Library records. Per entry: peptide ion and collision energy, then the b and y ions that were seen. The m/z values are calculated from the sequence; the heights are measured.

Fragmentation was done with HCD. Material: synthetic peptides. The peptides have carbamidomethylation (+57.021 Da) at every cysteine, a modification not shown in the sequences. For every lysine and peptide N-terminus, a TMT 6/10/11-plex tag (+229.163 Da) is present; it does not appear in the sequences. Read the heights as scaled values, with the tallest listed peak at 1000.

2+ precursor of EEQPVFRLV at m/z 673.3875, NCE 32
118.086   10 y1, 231.170   140 y2, 359.213   320 b1, 387.271   60 y3, 488.255   370 b2, 534.340   60 y4, 558.306   1000 b7^2, 614.848   250 b8^2, 616.314   550 b3, 633.408   10 y5
713.367   20 b4, 730.461   260 y6, 812.435   260 b5, 858.520   150 y7, 959.504   60 b6, 987.562   120 y8

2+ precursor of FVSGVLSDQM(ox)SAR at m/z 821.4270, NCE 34
175.119   375 y1, 246.156   125 y2, 333.188   125 y3, 377.239   1000 b1, 476.307   625 b2, 563.339   250 b3, 608.282   375 y5, 620.361   250 b4, 719.429   500 b5, 832.513   250 b6
919.545   125 b7, 1034.572   500 b8, 1162.631   62 b9, 1166.547   62 y11

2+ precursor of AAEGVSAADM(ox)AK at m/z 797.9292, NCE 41
301.207   1000 b1, 372.244   670 b2, 376.276   681 y1, 447.313   511 y2, 501.287   809 b3, 558.308   1000 b4, 594.348   64 y3, 657.377   649 b5, 709.375   32 y4, 744.409   511 b6
780.412   32 y5, 815.446   330 b7, 886.483   266 b8, 1001.510   585 b9, 1094.571   11 y9, 1148.546   11 b10

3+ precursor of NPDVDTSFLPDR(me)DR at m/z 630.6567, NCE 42
175.119   750 y1, 230.635   500 y3^2, 288.148   10 y4^2, 290.146   110 y2, 336.675   210 y5^2, 344.213   1000 b1, 393.217   90 y6^2, 441.266   50 b2, 460.263   60 y3, 466.751   50 y7^2
510.267   30 y8^2, 556.293   980 b3, 560.791   440 y9^2, 575.290   10 y4, 618.304   40 y10^2, 667.839   170 y11^2, 672.342   80 y5, 770.388   510 b5, 773.878   130 y13^2, 785.426   10 y6
858.426   60 b13^2, 871.436   100 b6, 932.495   20 y7, 958.468   160 b7, 1105.536   70 b8

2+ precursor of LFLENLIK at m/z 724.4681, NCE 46
343.254   1000 b1, 376.276   630 y1, 489.360   270 y2, 490.323   700 b2, 602.444   110 y3, 603.407   260 b3, 716.487   100 y4, 732.449   410 b4, 845.529   70 y5, 846.492   510 b5
958.613   50 y6, 959.576   100 b6, 1072.660   20 b7, 1105.682   30 y7

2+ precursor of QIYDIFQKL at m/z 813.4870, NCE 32
358.229   1000 b1, 471.313   570 b2, 489.360   330 y2, 617.418   240 y3, 634.376   240 b3, 747.940   570 b8^2, 749.403   920 b4, 764.487   410 y4, 862.487   300 b5, 877.571   560 y5
992.598   200 y6, 1009.556   160 b6, 1137.614   150 b7, 1155.661   430 y7, 1268.745   290 y8

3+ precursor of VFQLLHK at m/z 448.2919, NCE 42
257.171   510 y2^2, 313.713   20 y3^2, 329.239   640 b1, 376.276   980 y1, 476.307   730 b2, 513.335   670 y2, 604.366   1000 b3, 626.419   120 y3, 717.450   210 b4, 739.503   20 y4
830.534   30 b5

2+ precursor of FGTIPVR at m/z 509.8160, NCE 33
175.119   1000 y1, 274.187   10 y2, 371.240   130 y3, 377.239   170 b1, 434.260   50 b2, 484.324   40 y4, 535.308   320 b3, 585.372   40 y5, 642.393   220 y6, 648.392   730 b4
745.445   60 b5, 844.513   250 b6

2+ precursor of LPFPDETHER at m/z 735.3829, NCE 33
175.119   170 y1, 304.162   20 y2, 343.254   1000 b1, 440.307   30 b2, 441.220   30 y3, 442.199   60 y7^2, 515.733   10 y8^2, 542.268   110 y4, 564.259   20 y9^2, 583.806   20 b8^2
587.375   80 b3, 648.327   30 b9^2, 671.311   310 y5, 786.338   20 y6, 799.455   140 b5, 883.390   160 y7, 928.498   40 b6, 1029.545   30 b7, 1030.459   30 y8, 1127.512   800 y9
1166.604   10 b8, 1295.647   40 b9

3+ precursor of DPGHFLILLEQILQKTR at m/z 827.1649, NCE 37
175.119   230 y1, 318.669   920 b4^2, 345.197   900 b1, 392.203   1000 b5^2, 442.250   70 b2, 448.745   740 b6^2, 499.271   210 b3, 505.287   340 b7^2, 558.359   60 y7^2, 561.829   220 b8^2
618.371   60 b9^2, 622.880   50 y8^2, 633.424   50 y3, 636.330   370 b4, 679.422   60 y9^2, 682.892   70 b10^2, 735.964   130 y10^2, 761.483   130 y4, 783.399   100 b5, 803.464   50 b12^2
849.048   90 y12^2, 874.567   280 y5, 896.483   140 b6, 922.582   90 y13^2, 987.651   150 y6, 1009.567   80 b7, 1068.149   280 y16^2, 1115.710   170 y7, 1122.651   60 b8, 1244.752   320 y8
1357.836   280 y9, 1470.921   360 y10, 1584.005   210 y11

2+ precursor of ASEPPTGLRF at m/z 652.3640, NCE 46
166.086   60 y1, 301.207   300 b1, 322.187   50 y2, 388.239   250 b2, 492.293   50 y4, 517.282   1000 b3, 593.341   30 y5, 614.335   210 b4, 690.393   70 y6, 787.446   580 y7
812.435   40 b6, 869.457   90 b7, 1003.521   50 y9

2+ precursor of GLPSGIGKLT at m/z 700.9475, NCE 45
120.066   10 y1, 287.192   1000 b1, 400.276   500 b2, 497.328   20 b3, 584.361   70 b4, 584.876   40 b8^2, 590.407   40 y3, 641.382   130 b5, 647.429   120 y4, 754.466   50 b6
760.513   20 y5, 811.488   30 b7, 817.534   40 y6, 904.567   30 y7, 1001.619   70 y8

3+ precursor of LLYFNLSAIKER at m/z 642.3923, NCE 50
175.119   440 y1, 304.162   50 y2, 343.254   940 b1, 456.338   1000 b2, 466.790   10 y6^2, 619.402   670 b3, 661.419   40 y3, 766.470   190 b4, 774.503   30 y4, 845.541   50 y5
880.513   190 b5, 932.573   100 y6, 993.597   20 b6, 1045.657   40 y7, 1080.629   20 b7, 1151.666   20 b8, 1159.700   40 y8, 1306.768   40 y9, 1469.831   10 y10

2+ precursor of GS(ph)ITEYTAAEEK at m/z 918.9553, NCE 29
287.192   410 b1, 376.276   1000 y1, 454.190   370 b2, 505.318   730 y2, 567.274   60 b3, 634.361   400 y3, 705.398   460 y4, 776.435   430 y5, 797.364   160 b5, 877.483   550 y6
960.428   160 b6, 1040.546   530 y7, 1132.512   40 b8, 1169.589   270 y8, 1203.550   50 b9, 1270.636   490 y9, 1332.592   80 b10, 1383.720   270 y10, 1461.635   40 b11